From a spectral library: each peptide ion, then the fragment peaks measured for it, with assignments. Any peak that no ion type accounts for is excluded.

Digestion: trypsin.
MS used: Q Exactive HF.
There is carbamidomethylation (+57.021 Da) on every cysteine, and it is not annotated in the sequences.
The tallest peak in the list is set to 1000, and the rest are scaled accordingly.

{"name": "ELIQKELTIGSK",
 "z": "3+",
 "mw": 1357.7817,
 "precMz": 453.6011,
 "data": [[101.0713,125,"Imm-Q"],[101.1084,50,"Imm-K"],[102.0555,196,"a1"],[129.1023,754,"y1-H2O"],[130.0864,198,"y1-NH3"],[143.1179,620,"int IG-CO"],[147.1129,341,"y1"],[171.1125,191,"int IG"],[215.1392,498,"a2"],[225.1230,101,"b2-H2O"],[234.1451,174,"y2"],[242.1500,191,"int IQ"],[243.1328,84,"b2"],[257.1612,91,"int QK"],[273.1567,107,"y3-H2O"],[291.1664,1000,"y3"],[338.2068,143,"b3-H2O"],[404.2502,496,"y4"],[466.2662,56,"b4-H2O"],[493.2873,263,"y9-H2O^2"],[505.2986,535,"y5"],[594.3582,89,"b5-H2O"],[618.3821,157,"y6"],[723.4052,397,"b6-H2O"],[729.4128,97,"y7-H2O"],[747.4240,223,"y7"],[836.4846,157,"b7-H2O"],[875.5199,397,"y8"],[986.5569,526,"y9-NH3"],[1116.6620,216,"y10"]]}
Match confidence: 99%

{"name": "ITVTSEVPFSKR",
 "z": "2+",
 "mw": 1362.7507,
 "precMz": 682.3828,
 "data": [[173.1282,283,"int TV-CO"],[187.1444,395,"a2"],[197.1285,423,"b2-H2O"],[201.1232,182,"int TV"],[215.1384,413,"b2"],[296.1967,434,"b3-H2O"],[575.3151,209,"y10^2"],[634.3616,1000,"y5"],[733.4387,399,"y6"],[862.4733,253,"y7"],[949.5147,805,"y8"],[1050.5596,971,"y9"],[1149.6150,445,"y10"],[1232.6702,193,"y11-H2O"]]}
Match confidence: 99%

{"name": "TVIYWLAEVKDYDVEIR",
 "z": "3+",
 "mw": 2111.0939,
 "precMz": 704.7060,
 "data": [[159.0917,372,"Imm-W"],[173.1284,1000,"a2"],[175.1189,347,"y1"],[201.1233,622,"b2"],[288.2026,239,"y2"],[463.2361,268,"int IYW"],[516.3151,156,"y4"],[668.8461,153,"y11^2"],[725.3792,169,"y12^2"],[794.3922,167,"y6"],[909.4350,320,"y7"],[1037.5448,230,"y8"],[1336.6678,250,"y11"],[1635.8544,443,"y13"],[1798.8979,779,"y14"],[1911.9799,696,"y15"]]}
Match confidence: 99%